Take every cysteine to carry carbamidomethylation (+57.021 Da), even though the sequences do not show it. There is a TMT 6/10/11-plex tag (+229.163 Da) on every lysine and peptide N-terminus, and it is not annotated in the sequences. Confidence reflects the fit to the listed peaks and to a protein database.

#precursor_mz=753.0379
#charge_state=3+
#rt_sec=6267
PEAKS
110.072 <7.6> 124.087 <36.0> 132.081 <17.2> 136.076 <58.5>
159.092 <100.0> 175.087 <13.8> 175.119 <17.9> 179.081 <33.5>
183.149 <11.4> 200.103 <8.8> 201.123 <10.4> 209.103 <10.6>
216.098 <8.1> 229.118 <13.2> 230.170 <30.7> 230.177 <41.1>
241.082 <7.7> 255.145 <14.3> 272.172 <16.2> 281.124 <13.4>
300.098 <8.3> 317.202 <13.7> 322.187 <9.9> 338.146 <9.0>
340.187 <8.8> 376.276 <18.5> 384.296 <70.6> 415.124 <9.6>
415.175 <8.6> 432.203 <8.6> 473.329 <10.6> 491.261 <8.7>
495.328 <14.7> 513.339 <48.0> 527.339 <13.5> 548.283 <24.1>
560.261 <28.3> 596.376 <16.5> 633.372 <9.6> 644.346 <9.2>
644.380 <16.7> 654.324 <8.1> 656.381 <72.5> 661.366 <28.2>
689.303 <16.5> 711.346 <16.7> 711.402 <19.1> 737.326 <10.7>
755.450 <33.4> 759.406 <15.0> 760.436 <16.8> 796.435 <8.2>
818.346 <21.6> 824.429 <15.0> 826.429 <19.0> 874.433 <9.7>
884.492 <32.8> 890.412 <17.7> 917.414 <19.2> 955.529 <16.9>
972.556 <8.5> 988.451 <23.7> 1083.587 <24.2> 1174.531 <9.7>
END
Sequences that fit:
* SPLEVEAQWAVEEGACPR, probability 90%
Mods: only the fixed ones
Formula: C95[13C]4H154N25[15N]O32S
Calculated monoisotopic mass: 2256.1048 Da
Mass error: -5.7 ppm
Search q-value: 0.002
Neutral mass: 2256.092 Da
Assignments: W immonium at 159.09 | y1+ at 175.12 | intact tag at 230.17 | y2-NH3+ at 255.15 | y2+ at 272.17 | b1+ at 317.20 | PLE internal at 340.19 | y3-NH3+ at 415.18 | y3+ at 432.20 | b3+ at 527.34 | y5+ at 560.26 | b4+ at 656.38 | y6+ at 689.30 | b5+ at 755.45 | y7+ at 818.35 | b6+ at 884.49 | y8+ at 917.41 | b7+ at 955.53 | y9+ at 988.45 | b8+ at 1083.59 | y10+ at 1174.53

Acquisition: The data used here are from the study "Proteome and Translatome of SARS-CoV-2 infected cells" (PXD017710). Sampled organism(s): Homo sapiens. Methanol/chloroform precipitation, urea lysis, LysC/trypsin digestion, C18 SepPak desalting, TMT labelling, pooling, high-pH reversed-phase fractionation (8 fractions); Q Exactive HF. Digestion was done with trypsin. The instrument in this experiment was Q Exactive HF; ions were fragmented by HCD.